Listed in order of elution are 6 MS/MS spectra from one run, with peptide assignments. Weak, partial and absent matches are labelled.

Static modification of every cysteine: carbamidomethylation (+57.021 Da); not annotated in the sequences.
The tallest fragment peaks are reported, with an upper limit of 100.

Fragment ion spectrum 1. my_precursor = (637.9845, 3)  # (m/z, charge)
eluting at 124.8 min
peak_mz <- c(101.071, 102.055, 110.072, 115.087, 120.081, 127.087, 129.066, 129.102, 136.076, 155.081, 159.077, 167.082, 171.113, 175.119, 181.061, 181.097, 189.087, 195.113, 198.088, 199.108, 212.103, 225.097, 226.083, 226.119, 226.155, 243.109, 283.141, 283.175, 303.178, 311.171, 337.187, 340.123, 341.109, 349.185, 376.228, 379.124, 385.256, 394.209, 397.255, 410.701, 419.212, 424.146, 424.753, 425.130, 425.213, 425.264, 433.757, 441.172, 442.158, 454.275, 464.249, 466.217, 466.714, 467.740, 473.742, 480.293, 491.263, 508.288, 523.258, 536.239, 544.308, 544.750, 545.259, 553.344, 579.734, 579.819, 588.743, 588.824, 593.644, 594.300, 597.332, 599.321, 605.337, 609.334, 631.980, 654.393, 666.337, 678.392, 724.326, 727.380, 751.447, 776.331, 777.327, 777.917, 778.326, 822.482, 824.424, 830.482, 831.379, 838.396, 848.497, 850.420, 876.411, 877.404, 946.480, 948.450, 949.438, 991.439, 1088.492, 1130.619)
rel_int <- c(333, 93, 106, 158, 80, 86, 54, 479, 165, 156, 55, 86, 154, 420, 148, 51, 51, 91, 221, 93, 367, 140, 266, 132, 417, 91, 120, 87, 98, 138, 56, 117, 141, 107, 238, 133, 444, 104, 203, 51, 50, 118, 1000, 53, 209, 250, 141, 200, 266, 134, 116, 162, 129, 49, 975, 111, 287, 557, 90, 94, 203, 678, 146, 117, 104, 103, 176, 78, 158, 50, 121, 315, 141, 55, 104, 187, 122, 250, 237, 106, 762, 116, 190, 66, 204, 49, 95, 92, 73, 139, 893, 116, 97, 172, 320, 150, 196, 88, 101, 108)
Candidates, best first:
#1 QNDTPKGPQPPTVS[Phospho]PIR - confident
Annotation: 175.12 y(1); 385.26 y(3); 425.21 y(7)++; 946.48 y(8); 473.74 y(8)++; 727.38 y(13)++; 777.92 y(14)++; 243.11 b(2); 838.40 b(8); 454.28 y(4)-H3PO4; 553.34 y(5)-H3PO4; 654.39 y(6)-H3PO4; 751.45 y(7)-H3PO4; 376.23 y(7)-H3PO4++; 848.50 y(8)-H3PO4; 424.75 y(8)-H3PO4++; 1130.62 y(11)-H3PO4; 678.39 y(13)-H3PO4++; 225.10 b(2)-H2O; 226.08 b(2)-NH3; 340.12 b(3)-H2O; 341.11 b(3)-NH3; 441.17 b(4)-H2O; 442.16 b(4)-NH3; 724.33 b(7)-NH3; 410.70 b(8)-H2O++; 948.45 b(9)-H2O; 949.44 b(9)-NH3; 523.26 b(10)-H2O++; 101.07 a(1); 631.98 prec-H2O+++; 127.09 int(GP-CO); 155.08 int(GP); 171.11 int(TP-CO); 181.10 int(TP-H2O); 195.11 int(PP); 199.11 int(TP); 226.12 int(PQ); 226.16 int(PK); 283.14 int(GPQ); 283.18 int(PKG); 508.29 int(PKGPQ); 605.34 int(PKGPQP)

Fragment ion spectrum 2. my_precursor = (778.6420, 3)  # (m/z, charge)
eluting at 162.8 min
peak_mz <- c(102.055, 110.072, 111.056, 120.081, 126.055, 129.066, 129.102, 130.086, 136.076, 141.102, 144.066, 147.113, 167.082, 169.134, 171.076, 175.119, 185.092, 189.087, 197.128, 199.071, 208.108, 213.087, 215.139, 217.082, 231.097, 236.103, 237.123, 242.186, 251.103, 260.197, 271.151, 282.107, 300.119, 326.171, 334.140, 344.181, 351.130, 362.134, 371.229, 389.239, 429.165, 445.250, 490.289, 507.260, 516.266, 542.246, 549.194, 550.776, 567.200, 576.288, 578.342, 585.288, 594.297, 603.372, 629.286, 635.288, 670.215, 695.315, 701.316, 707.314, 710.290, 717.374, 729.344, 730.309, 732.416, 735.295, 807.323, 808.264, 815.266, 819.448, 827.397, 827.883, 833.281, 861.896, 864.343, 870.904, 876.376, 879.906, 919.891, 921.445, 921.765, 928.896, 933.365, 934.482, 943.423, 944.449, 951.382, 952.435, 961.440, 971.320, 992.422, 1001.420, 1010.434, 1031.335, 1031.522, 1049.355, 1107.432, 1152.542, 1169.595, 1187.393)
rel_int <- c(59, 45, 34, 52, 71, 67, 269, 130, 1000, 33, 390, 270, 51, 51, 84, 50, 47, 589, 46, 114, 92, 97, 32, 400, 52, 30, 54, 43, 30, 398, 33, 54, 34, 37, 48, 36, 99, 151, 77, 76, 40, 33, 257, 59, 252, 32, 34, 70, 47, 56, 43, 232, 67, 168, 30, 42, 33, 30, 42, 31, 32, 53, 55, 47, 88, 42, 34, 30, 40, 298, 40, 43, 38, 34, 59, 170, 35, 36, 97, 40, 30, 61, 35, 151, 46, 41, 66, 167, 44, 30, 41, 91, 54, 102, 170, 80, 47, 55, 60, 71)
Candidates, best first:
#1 DTYSDRS[Phospho]GSSS[Phospho]PDSEITELK - tentative
#2 DTYS[Phospho]DRSGSSS[Phospho]PDSEITELK - doubtful
#3 DTYSDRSGS[Phospho]SS[Phospho]PDSEITELK - doubtful
Same sequence; the site is what is uncertain.
Annotation (best match): 147.11 y(1); 260.20 y(2); 389.24 y(3); 490.29 y(4); 603.37 y(5); 732.42 y(6); 819.45 y(7); 934.48 y(8); 1031.52 y(9); 516.27 y(9)++; 217.08 b(2); 1049.36 b(9); 129.10 y(1)-H2O; 130.09 y(1)-NH3; 242.19 y(2)-H2O; 371.23 y(3)-H2O; 507.26 y(9)-H2O++; 550.78 y(10)-H3PO4++; 594.30 y(11)-H3PO4++; 928.90 y(17)-H3PO4++; 1010.43 y(18)-H3PO4++; 199.07 b(2)-H2O; 362.13 b(3)-H2O; 807.32 b(7)-H3PO4; 864.34 b(8)-H3PO4; 951.38 b(9)-H3PO4; 1031.34 b(9)-H2O; 189.09 a(2); 185.09 int(PD-CO); 197.13 int(IT-H2O); 213.09 int(PD); 215.14 int(IT); 231.10 int(TE); 251.10 int(YS); 282.11 int(PDS-H2O); 300.12 int(PDS); 326.17 int(EIT-H2O); 344.18 int(EIT); 429.17 int(PDSE); 542.25 int(PDSEI); 102.06 imm. E; 136.08 imm. Y

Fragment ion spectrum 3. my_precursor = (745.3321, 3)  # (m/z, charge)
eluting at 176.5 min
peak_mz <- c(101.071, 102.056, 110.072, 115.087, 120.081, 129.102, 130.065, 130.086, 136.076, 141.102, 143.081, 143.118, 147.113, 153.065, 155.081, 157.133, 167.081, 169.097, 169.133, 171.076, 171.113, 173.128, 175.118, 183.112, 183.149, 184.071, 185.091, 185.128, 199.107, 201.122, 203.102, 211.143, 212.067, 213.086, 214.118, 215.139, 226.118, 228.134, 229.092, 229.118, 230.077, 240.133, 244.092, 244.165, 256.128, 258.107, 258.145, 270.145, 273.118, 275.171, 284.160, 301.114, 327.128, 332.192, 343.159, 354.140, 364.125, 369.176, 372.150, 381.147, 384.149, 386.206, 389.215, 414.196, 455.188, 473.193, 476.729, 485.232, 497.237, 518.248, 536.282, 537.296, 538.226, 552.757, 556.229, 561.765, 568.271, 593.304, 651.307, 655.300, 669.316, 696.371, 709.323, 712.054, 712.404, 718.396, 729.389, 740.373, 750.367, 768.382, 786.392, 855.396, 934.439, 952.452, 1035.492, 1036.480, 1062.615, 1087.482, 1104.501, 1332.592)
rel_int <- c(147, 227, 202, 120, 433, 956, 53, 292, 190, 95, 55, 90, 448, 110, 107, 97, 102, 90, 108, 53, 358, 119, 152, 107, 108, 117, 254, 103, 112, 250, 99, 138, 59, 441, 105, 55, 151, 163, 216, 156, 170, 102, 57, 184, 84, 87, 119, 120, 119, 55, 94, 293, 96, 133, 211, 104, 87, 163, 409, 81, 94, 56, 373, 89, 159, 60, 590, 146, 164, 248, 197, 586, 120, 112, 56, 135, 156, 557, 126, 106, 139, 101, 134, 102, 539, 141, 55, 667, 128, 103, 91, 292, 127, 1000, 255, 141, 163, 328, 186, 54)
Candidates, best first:
#1 IGGDAATTVNNST[Phospho]PDFGFGGQK - fairly confident
Annotation: 147.11 y(1); 275.17 y(2); 332.19 y(3); 389.22 y(4); 536.28 y(5); 593.30 y(6); 740.37 y(7); 855.40 y(8); 952.45 y(9); 476.73 y(9)++; 171.11 b(2); 228.13 b(3); 343.16 b(4); 414.20 b(5); 485.23 b(6); 786.39 b(9); 129.10 y(1)-H2O; 130.09 y(1)-NH3; 258.15 y(2)-NH3; 934.44 y(9)-H2O; 1035.49 y(10)-H3PO4; 518.25 y(10)-H3PO4++; 561.77 y(11)-H3PO4++; 568.27 b(7)-H2O; 669.32 b(8)-H2O; 768.38 b(9)-H2O; 143.12 a(2); 386.21 a(5); 230.08 int(GGD); 244.09 int(GDA); 258.11 int(DAA); 301.11 int(GGDA); 101.07 imm. Q; 120.08 imm. F

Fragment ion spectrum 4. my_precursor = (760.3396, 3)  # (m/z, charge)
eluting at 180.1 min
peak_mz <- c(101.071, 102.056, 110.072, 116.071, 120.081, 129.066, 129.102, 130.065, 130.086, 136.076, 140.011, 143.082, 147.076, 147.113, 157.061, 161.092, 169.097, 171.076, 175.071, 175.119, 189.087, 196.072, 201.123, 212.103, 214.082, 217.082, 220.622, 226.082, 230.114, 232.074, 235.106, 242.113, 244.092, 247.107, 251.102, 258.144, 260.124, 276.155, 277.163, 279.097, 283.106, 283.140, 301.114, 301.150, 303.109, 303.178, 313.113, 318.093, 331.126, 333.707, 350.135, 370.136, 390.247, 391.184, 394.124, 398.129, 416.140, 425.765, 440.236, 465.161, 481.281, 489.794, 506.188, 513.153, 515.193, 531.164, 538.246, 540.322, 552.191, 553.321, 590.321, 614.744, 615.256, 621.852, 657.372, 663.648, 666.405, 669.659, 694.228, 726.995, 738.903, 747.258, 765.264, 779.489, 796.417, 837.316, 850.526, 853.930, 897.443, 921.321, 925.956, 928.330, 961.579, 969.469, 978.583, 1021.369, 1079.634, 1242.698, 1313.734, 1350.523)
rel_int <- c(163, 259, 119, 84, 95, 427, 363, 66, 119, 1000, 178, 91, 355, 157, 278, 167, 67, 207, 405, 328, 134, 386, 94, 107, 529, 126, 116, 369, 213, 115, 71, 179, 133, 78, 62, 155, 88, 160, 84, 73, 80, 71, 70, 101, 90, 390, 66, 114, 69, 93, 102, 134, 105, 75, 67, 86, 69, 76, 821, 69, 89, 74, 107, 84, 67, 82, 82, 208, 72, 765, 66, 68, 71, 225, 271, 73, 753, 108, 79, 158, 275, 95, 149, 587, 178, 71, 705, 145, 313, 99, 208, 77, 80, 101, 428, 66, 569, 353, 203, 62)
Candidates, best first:
#1 SSS[Phospho]SGSDDYAYTQALLLHQR - leaning
#2 SS[Phospho]SSGSDDYAYTQALLLHQR - doubtful
#3 SSSS[Phospho]GSDDYAYTQALLLHQR - doubtful
#4 S[Phospho]SSSGSDDYAYTQALLLHQR - doubtful
Same sequence; the site is what is uncertain.
Annotation (best match): 175.12 y(1); 303.18 y(2); 440.24 y(3); 220.62 y(3)++; 553.32 y(4); 277.16 y(4)++; 666.41 y(5); 333.71 y(5)++; 779.49 y(6); 390.25 y(6)++; 850.53 y(7); 425.77 y(7)++; 978.58 y(8); 489.79 y(8)++; 1079.63 y(9); 540.32 y(9)++; 1242.70 y(10); 621.85 y(10)++; 1313.73 y(11); 657.37 y(11)++; 738.90 y(12)++; 796.42 y(13)++; 853.93 y(14)++; 897.44 y(15)++; 925.96 y(16)++; 969.47 y(17)++; 175.07 b(2); 481.28 y(8)-NH3++; 157.06 b(2)-H2O; 244.09 b(3)-H3PO4; 331.13 b(4)-H3PO4; 147.08 a(2); 212.10 int(TQ-H2O); 230.11 int(TQ); 235.11 int(YA); 251.10 int(DY-CO); 279.10 int(DY); 283.14 int(TQA-H2O); 301.15 int(TQA); 318.09 int(SDD); 350.14 int(DYA); 394.12 int(DDY); 465.16 int(DDYA); 101.07 imm. Q; 110.07 imm. H; 136.08 imm. Y

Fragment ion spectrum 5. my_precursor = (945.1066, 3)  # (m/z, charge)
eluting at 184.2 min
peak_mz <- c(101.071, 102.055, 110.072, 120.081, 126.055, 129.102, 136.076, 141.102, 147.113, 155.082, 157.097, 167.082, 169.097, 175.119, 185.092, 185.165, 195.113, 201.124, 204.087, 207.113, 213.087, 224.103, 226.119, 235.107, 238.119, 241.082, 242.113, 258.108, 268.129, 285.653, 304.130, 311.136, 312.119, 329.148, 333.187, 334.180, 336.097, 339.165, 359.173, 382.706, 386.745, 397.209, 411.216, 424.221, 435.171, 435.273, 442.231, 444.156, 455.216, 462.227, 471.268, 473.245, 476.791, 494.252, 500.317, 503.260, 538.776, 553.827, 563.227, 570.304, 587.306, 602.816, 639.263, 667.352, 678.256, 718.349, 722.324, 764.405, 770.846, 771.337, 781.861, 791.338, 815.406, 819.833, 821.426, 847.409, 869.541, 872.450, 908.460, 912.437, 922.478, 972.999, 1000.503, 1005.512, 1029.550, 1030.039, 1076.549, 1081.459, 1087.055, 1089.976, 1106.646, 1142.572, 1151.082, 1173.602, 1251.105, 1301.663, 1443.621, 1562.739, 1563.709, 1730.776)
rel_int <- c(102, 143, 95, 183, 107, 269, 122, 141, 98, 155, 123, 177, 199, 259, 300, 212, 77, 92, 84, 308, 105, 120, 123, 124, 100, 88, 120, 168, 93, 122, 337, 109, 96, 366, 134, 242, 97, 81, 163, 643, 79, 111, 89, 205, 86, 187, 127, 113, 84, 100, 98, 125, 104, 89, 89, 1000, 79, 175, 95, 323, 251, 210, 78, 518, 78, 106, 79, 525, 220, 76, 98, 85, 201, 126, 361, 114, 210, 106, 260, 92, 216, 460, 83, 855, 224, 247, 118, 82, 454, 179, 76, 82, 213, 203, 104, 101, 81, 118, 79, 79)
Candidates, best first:
#1 SFS[Phospho]MQDLTTIRGDGAPAPSGPPPPGSGR - confident
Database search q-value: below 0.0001
Annotation: 175.12 y(1); 473.25 y(5); 570.30 y(6); 285.65 y(6)++; 667.35 y(7); 334.18 y(7)++; 764.41 y(8); 382.71 y(8)++; 821.43 y(9); 411.22 y(9)++; 908.46 y(10); 1005.51 y(11); 503.26 y(11)++; 1076.55 y(12); 538.78 y(12)++; 1173.60 y(13); 587.31 y(13)++; 1301.66 y(15); 815.41 y(18)++; 922.48 y(20)++; 973.00 y(21)++; 1029.55 y(22)++; 1087.06 y(23)++; 1151.08 y(24)++; 235.11 b(2); 494.25 y(11)-H2O++; 1142.57 y(24)-NH3++; 1251.11 y(26)-H3PO4++; 304.13 b(3)-H3PO4; 435.17 b(4)-H3PO4; 563.23 b(5)-H3PO4; 678.26 b(6)-H3PO4; 791.34 b(7)-H3PO4; 1562.74 b(15)-H3PO4; 781.86 b(15)-H3PO4++; 207.11 a(2); 912.44 prec-H3PO4+++; 141.10 int(AP-CO); 155.08 int(GP); 157.10 int(PS-CO); 167.08 int(PS-H2O); 169.10 int(AP); 185.09 int(PS); 195.11 int(PP); 224.10 int(PSG-H2O); 226.12 int(GAP); 242.11 int(PSG); 339.17 int(PSGP); 101.07 imm. Q; 120.08 imm. F

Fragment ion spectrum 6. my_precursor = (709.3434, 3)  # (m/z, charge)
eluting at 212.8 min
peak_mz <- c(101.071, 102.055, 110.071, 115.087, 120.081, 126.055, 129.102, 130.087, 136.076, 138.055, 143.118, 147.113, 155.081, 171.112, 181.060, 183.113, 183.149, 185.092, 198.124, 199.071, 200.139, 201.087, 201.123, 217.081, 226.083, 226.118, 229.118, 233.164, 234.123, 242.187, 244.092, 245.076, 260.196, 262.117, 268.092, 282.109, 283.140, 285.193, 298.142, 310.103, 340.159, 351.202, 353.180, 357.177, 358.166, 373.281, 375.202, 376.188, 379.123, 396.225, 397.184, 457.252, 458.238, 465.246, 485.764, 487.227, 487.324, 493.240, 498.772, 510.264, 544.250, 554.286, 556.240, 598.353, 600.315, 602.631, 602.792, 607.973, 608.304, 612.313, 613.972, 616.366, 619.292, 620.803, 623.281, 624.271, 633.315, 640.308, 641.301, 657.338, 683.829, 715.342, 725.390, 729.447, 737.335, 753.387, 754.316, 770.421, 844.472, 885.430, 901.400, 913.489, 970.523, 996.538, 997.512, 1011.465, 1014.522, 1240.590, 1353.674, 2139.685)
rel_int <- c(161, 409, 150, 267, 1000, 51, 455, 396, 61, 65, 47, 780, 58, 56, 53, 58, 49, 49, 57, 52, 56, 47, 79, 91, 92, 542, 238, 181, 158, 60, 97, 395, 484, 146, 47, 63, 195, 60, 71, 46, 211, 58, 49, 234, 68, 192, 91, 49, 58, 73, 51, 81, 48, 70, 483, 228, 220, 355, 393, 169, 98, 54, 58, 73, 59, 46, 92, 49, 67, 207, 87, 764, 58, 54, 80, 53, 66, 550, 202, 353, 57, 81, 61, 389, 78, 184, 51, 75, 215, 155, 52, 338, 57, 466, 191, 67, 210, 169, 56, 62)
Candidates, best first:
#1 LGPQNFIDETS[Phospho]DIENLLK - fairly confident
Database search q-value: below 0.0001
Annotation: 147.11 y(1); 260.20 y(2); 373.28 y(3); 487.32 y(4); 616.37 y(5); 729.45 y(6); 844.47 y(7); 1011.47 y(8); 171.11 b(2); 396.23 b(4); 510.26 b(5); 657.34 b(6); 770.42 b(7); 885.43 b(8); 129.10 y(1)-H2O; 130.09 y(1)-NH3; 242.19 y(2)-H2O; 598.35 y(5)-H2O; 913.49 y(8)-H3PO4; 457.25 y(8)-H3PO4++; 493.24 b(5)-NH3; 640.31 b(6)-NH3; 753.39 b(7)-NH3; 143.12 a(2); 155.08 int(GP); 198.12 int(PQ-CO); 201.12 int(ID-CO); 217.08 int(DE-CO); 226.08 int(EN-H2O); 226.12 int(PQ); 229.12 int(ID); 234.12 int(NF-CO); 244.09 int(EN); 245.08 int(DE); 262.12 int(NF); 283.14 int(GPQ); 340.16 int(PQN); 357.18 int(IEN); 375.20 int(NFI); 376.19 int(FID); 397.18 int(GPQN); 487.23 int(PQNF); 600.32 int(PQNFI); 715.34 int(PQNFID); 101.07 imm. Q; 102.06 imm. E; 120.08 imm. F

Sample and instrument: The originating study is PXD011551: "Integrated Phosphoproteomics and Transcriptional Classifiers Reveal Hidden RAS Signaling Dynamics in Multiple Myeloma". In terms of species, the sample is from Homo sapiens. Cells lysed in guanidine HCl, trypsin digested, desalted on C18, phosphopeptides enriched by Fe3+-IMAC; nanoLC 3.5 h gradient on C18, Q Exactive Plus, data-dependent HCD, label-free. Recorded for this sample: health: multiple myeloma; strain: MM.1S; extract: phosphopeptide enrichment (Fe3+-IMAC). The digest was prepared with trypsin. Measured on Q Exactive Plus (HCD).